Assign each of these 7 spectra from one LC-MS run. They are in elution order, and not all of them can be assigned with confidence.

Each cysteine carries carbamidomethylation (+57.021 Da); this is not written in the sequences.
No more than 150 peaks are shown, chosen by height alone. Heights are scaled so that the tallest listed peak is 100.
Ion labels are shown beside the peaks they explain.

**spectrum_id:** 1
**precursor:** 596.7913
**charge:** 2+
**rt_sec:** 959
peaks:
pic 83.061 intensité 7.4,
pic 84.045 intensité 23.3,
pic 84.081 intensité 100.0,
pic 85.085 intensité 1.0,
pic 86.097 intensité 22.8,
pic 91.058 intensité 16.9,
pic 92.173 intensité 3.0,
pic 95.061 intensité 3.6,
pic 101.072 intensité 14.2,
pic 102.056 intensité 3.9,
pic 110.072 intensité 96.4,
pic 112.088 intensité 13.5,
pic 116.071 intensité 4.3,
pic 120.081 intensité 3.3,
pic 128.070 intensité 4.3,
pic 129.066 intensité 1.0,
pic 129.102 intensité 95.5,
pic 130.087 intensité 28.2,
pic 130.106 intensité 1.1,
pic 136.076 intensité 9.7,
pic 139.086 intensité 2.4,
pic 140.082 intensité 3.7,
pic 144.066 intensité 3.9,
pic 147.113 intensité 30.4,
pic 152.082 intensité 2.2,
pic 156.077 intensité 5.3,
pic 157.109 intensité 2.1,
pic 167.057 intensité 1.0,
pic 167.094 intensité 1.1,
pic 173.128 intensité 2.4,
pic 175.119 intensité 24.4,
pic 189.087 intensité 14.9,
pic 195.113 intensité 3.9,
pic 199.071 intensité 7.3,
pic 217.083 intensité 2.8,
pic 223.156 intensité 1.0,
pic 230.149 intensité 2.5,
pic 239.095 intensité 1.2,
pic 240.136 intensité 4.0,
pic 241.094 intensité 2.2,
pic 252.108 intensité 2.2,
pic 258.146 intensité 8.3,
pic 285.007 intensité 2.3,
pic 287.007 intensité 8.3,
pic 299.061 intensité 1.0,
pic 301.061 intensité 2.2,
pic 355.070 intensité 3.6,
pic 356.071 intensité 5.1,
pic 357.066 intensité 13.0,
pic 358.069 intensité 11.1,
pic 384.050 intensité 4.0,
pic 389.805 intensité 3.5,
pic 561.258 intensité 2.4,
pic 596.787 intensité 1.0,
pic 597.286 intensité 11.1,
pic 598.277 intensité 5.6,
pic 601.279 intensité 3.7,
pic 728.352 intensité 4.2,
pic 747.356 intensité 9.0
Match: unassigned

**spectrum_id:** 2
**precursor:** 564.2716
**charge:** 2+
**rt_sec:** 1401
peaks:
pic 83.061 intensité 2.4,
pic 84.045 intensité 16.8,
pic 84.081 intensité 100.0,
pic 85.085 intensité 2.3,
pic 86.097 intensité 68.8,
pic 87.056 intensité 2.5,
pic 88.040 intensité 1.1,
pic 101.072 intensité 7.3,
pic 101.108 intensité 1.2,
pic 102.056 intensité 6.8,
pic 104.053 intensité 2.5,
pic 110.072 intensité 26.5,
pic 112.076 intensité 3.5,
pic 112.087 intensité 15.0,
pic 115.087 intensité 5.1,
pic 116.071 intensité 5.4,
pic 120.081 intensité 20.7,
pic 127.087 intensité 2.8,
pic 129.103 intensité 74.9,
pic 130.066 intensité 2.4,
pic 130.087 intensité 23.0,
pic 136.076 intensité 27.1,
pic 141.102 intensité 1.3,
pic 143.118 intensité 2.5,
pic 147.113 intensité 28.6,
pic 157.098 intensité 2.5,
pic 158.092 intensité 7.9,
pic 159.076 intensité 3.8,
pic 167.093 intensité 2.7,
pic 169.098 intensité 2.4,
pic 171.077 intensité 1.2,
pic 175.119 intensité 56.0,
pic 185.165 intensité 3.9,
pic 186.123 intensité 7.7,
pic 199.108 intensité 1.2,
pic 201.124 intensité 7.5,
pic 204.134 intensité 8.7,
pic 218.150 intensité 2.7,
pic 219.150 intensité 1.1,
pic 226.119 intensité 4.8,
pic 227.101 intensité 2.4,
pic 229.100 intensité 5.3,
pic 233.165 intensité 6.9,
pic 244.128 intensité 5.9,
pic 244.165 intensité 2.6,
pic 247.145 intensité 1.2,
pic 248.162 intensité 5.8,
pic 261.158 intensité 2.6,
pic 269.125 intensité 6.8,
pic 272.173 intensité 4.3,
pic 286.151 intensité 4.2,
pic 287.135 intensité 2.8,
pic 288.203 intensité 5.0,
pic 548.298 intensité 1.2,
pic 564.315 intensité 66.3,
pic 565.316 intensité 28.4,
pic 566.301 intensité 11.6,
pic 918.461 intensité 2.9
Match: none found

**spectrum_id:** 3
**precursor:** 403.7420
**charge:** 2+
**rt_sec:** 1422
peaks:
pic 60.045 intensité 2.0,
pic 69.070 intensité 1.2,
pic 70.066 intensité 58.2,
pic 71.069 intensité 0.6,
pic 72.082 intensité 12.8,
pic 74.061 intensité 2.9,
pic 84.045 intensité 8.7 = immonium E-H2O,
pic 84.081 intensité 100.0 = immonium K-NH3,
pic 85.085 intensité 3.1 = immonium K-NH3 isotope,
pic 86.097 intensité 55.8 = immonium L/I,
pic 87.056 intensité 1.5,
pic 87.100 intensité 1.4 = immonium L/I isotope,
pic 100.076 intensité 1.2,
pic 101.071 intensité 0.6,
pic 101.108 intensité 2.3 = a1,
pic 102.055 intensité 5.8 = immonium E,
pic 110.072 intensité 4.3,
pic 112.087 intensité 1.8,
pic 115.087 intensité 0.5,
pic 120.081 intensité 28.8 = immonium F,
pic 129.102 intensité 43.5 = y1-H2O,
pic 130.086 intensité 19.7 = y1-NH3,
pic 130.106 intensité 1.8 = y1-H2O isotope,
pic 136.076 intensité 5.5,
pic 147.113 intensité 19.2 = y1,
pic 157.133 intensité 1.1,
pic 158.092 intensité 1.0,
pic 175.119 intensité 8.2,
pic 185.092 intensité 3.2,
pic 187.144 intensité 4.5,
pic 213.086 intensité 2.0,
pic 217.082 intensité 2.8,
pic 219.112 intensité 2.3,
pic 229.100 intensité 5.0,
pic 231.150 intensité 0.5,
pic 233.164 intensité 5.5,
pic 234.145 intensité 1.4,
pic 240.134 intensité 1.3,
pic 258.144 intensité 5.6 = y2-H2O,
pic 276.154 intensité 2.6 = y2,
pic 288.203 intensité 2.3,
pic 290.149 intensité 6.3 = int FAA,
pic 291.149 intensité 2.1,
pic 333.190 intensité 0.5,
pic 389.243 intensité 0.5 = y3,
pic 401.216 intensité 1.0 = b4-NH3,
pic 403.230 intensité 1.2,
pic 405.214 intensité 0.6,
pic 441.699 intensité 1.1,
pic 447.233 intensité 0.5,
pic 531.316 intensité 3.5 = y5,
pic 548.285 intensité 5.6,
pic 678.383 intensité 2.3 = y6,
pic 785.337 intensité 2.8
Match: KFAALEK (medium, 70%); anything else (very low, 30%)

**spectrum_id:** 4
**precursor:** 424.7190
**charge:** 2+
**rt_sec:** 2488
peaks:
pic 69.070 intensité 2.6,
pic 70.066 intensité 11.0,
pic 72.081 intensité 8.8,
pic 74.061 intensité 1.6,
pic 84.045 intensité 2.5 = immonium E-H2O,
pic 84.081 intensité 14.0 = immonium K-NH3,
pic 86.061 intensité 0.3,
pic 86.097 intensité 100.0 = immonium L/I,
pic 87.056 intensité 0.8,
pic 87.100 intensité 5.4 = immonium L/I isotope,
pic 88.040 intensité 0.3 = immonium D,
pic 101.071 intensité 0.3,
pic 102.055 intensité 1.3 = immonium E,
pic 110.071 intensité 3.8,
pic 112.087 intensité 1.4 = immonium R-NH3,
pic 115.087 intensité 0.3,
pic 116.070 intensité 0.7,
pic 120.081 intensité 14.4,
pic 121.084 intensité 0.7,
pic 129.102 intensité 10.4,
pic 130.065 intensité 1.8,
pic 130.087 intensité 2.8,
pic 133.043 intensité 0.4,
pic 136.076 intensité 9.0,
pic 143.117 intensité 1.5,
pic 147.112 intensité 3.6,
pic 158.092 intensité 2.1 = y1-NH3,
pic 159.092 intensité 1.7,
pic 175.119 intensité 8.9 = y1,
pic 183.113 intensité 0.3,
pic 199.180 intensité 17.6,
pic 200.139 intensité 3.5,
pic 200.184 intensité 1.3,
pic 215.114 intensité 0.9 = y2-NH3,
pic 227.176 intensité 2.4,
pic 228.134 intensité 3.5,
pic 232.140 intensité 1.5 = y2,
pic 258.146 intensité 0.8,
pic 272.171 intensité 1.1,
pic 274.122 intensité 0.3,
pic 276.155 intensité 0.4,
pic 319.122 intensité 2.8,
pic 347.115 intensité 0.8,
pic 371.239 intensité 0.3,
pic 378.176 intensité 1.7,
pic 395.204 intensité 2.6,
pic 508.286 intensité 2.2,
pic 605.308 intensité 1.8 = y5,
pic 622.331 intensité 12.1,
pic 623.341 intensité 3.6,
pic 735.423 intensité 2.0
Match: KDIEMGR (very low, 25%); KDLEMGR (very low, 25%); PEINYGR (very low, 25%); anything else (very low, 25%)

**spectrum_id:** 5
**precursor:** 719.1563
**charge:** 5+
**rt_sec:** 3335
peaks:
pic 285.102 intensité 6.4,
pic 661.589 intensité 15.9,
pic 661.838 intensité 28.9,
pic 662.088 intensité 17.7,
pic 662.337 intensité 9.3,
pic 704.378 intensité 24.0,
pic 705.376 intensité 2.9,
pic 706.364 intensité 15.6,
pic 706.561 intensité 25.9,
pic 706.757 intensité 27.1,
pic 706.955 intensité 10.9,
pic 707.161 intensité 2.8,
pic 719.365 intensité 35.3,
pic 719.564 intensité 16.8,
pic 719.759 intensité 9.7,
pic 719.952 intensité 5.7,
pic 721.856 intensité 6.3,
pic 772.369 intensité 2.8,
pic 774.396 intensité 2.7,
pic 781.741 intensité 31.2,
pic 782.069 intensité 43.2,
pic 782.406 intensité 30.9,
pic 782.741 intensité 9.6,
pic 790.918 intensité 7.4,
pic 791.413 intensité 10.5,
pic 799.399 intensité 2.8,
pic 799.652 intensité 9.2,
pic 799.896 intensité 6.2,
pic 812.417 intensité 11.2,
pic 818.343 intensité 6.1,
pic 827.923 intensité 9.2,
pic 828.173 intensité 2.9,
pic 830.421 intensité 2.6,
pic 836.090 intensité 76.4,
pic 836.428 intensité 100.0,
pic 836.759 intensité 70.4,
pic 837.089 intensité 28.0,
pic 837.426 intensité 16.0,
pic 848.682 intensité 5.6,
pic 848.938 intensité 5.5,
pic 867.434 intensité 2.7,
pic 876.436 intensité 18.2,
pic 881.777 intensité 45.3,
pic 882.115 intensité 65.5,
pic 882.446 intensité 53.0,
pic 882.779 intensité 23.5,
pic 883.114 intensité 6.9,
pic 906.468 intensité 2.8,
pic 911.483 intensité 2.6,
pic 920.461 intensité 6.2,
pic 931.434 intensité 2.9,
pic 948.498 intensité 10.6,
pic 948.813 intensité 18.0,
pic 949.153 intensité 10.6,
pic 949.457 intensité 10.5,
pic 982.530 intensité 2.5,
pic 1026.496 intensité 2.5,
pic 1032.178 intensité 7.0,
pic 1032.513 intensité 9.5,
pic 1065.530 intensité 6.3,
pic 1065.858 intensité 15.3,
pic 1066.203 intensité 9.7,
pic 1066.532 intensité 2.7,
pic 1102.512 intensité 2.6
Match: no confident match

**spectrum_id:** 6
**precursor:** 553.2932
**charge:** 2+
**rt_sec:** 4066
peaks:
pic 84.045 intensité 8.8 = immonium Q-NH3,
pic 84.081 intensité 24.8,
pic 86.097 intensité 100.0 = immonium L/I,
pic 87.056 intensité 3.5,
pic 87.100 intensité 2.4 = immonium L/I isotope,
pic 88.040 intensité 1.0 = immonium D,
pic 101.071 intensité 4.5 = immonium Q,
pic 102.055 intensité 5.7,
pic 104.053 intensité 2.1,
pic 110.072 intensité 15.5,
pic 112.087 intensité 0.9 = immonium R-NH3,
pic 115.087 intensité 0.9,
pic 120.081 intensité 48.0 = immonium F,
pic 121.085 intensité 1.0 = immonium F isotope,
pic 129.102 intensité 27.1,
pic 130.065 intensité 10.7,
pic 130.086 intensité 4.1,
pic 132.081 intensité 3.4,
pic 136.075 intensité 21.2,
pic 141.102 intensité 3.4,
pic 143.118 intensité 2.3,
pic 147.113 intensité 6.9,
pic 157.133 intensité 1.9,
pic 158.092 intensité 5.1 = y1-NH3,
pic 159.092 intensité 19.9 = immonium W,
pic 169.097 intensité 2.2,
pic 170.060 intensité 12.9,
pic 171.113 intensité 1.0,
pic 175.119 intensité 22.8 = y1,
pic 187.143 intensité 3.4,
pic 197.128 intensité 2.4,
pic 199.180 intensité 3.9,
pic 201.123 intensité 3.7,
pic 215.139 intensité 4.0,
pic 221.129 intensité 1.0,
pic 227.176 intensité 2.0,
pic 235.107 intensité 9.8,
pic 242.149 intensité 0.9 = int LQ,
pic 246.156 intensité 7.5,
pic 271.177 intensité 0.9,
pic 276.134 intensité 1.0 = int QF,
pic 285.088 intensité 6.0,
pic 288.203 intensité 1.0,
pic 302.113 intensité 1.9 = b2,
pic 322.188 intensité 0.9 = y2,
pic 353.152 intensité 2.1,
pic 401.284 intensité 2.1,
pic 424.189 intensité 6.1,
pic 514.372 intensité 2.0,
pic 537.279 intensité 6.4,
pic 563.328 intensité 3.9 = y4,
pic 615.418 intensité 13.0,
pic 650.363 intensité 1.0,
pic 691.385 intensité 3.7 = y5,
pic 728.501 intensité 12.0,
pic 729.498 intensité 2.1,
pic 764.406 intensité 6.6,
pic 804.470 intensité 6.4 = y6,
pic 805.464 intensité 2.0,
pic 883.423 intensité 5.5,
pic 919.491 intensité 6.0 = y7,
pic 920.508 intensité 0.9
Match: WDLQLQFR (fairly high, 85%); anything else (very low, 15%)
Probable second peptide in the scan: SQHALINPAITIILR, charge 3, m/z 554.00; its peaks: y2 288.203, y3 401.284, b4 424.189, y4 514.372, b5 537.279, y5 615.418, b6 650.363, y6 728.501, b7 764.406

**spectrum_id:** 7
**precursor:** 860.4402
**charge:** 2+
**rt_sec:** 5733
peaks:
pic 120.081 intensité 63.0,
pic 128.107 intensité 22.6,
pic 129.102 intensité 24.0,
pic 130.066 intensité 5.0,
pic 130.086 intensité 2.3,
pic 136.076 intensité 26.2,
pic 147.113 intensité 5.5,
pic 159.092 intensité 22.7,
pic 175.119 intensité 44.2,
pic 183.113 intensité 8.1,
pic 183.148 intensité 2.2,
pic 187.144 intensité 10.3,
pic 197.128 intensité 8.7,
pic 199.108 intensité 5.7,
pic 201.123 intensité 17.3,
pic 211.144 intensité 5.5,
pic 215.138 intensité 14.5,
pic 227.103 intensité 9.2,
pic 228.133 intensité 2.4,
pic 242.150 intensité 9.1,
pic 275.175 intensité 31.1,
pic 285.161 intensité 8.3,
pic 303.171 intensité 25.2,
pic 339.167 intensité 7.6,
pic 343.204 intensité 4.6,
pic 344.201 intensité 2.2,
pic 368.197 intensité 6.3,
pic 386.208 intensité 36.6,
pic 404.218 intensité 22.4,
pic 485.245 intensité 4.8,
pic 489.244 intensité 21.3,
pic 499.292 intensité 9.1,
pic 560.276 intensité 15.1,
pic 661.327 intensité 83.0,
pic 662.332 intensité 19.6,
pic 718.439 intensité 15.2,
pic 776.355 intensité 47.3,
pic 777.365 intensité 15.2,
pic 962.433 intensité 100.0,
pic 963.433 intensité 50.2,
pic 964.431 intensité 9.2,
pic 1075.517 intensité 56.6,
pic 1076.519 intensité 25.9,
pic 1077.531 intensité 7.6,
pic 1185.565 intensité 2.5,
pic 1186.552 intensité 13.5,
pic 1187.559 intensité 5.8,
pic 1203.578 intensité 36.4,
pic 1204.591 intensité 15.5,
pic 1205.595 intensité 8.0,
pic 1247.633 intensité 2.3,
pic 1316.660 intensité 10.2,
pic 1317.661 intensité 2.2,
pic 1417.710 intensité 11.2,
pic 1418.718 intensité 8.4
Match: unknown
A peptide near this m/z would explain some peaks: EVQFEDRLFTLQIWDTAGQER, charge 3, m/z 861.10; its peaks: y1 175.119, y4 489.244, y5 560.276, y6 661.327, y7 776.355, y8 962.433, y9 1075.517, y10 1203.578, y11 1316.660, y12 1417.710

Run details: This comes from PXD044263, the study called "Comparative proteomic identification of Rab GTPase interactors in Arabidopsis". The sample comes from Arabidopsis thaliana. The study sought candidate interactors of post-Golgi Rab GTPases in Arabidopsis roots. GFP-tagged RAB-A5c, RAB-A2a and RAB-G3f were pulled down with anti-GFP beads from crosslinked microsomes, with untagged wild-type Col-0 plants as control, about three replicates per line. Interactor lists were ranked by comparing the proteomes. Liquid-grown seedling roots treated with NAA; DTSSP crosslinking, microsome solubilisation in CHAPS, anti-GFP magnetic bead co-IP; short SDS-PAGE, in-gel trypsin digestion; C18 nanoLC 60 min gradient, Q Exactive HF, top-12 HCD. Recorded for this sample: strain: Col-0; material: roots; treatment: naphthyl acetic acid; dose: 5 µM; time: 3 days after treatment (17 days growth); medium: 0.3x Murashige and Skoog, 1% sucrose, liquid; extract: anti-GFP co-immunoprecipitation of crosslinked microsomes. The protease here was trypsin.